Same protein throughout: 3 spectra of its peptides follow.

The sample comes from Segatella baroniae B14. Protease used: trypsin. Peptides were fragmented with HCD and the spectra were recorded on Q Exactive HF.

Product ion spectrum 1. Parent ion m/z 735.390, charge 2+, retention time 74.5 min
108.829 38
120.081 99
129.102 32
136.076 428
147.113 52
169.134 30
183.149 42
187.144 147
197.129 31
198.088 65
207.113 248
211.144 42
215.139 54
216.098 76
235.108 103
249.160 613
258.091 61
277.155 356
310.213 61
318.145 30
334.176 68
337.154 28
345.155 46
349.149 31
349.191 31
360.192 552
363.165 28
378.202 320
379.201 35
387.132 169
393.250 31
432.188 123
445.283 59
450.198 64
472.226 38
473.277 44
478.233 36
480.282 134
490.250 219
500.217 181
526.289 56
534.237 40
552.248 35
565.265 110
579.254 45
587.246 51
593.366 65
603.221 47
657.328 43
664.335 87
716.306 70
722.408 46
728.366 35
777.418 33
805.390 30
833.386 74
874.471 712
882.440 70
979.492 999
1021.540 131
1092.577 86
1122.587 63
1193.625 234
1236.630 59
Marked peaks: y1 (147.113), y3 (393.250), y4 (480.282), y5 (593.366), y6 (722.408), y7 (882.440), y8 (979.492), y8++ (490.250), y9 (1092.577), y10 (1193.625), b2 (277.155), b3 (378.202), y1-H2O (129.102), b3-H2O (360.192), b4-H2O (473.277), a2 (249.160), int. IP-CO (183.149), int. IT-CO (187.144), int. IT-H2O (197.129), int. IP (211.144), int. IT (215.139), int. PC(cam) (258.091), int. SFV (334.176), int. PC(cam)E (387.132), int. TIPC(cam) (472.226), int. IPC(cam)E (500.217), int. PC(cam)EIS (587.246), Imm-F (120.081), Imm-Y (136.076)
Best candidate: YITIPC(cam)EISFVK
ID confidence: confident
Another precursor seems to contribute: SFNTFPIVSEMAK [z=2] - b2 (235.108), b3 (349.149), y3 (349.191), b4 (450.198), y4 (478.233), y5 (565.265), y6 (664.335), y7 (777.418), y8 (874.471), y9 (1021.540), y10 (1122.587), y11 (1236.630)

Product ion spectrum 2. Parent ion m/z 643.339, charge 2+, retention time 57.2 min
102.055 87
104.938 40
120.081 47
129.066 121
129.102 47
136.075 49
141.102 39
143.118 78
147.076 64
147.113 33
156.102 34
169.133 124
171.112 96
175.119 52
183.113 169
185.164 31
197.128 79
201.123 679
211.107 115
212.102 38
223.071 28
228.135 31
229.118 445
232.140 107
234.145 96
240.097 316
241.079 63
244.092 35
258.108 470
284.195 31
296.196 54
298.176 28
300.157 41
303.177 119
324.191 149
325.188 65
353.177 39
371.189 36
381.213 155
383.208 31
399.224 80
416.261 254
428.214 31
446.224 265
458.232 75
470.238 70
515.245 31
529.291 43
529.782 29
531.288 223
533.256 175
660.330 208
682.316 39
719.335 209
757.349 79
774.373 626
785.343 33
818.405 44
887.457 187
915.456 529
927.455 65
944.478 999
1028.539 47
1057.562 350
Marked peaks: y1 (175.119), y2 (232.140), y3 (303.177), y4 (416.261), y5 (531.288), y6 (660.330), y7 (774.373), y8 (887.457), y9 (944.478), y10 (1057.562), b2 (229.118), b4 (399.224), y7-NH3 (757.349), y9-NH3 (927.455), b2-H2O (211.107), b3-H2O (324.191), b4-H2O (381.213), a1 (102.055), a2 (201.123), int. AG (129.066), int. IG-CO (143.118), int. IG (171.112), int. LN (228.135), int. NE (244.092), int. IGL (284.195), int. DLA (300.157)
Best candidate: EVIGLNEDLAGR
ID confidence: confident

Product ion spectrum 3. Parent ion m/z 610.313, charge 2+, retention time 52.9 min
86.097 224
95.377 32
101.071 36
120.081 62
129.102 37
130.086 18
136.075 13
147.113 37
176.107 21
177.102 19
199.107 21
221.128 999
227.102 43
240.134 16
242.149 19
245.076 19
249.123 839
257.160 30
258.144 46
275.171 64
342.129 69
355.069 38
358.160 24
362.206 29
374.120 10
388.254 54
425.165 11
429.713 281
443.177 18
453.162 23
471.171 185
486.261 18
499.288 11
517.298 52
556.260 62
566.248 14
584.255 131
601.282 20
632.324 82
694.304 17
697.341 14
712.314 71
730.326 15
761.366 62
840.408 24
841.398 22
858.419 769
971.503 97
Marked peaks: y1 (147.113), y2 (275.171), y3 (388.254), y4 (517.298), y5 (632.324), y6 (761.366), y7 (858.419), y7++ (429.713), y8 (971.503), b2 (249.123), b3 (362.206), y1-H2O (129.102), y1-NH3 (130.086), y2-H2O (257.160), y2-NH3 (258.144), y4-H2O (499.288), y7-H2O (840.408), y7-NH3 (841.398), a2 (221.128), int. PE-CO (199.107), int. PE (227.102), int. IQ (242.149), int. ED (245.076), int. PED (342.129), int. DEI (358.160), int. EDE (374.120), int. PEDE (471.171), int. PEDEI (584.255), int. PEDEIQ (712.314), Imm-L/I (86.097), Imm-Q (101.071), Imm-F (120.081)
Best candidate: TFIPEDEIQK
ID confidence: confident

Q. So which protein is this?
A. Hypoxanthine phosphoribosyltransferase (hpt, D8E030).

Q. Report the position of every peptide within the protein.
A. TFIPEDEIQK (13-22), YITIPCEISFVK (59-70), EVIGLNEDLAGR (85-96).

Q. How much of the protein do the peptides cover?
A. They account for 34 of the protein's 180 residues (19%).